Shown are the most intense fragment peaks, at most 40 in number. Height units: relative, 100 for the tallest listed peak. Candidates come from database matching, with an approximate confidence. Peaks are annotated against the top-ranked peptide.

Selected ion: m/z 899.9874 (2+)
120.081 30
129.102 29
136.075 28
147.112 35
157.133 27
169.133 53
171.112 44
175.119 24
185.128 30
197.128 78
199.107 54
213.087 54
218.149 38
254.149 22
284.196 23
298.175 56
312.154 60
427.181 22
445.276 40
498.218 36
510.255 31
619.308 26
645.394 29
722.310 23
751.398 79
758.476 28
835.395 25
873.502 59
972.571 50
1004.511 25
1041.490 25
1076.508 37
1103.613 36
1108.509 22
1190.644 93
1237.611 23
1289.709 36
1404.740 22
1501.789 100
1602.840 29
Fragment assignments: -
Top candidate: unidentified

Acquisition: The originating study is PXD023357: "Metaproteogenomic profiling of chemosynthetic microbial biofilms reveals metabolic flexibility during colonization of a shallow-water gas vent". The sample: organism: microbial mat metagenome (Epsilon- and Gammaproteobacteria); material: filamentous microbial biofilm; setting: shallow-water marine gas vent, about 3 m depth; extract: total protein, Laemmli buffer and urea, in-gel trypsin digest; method: label-free nanoLC-MS/MS, C18, Q Exactive HF, data-dependent acquisition. The peptides result from digestion with trypsin.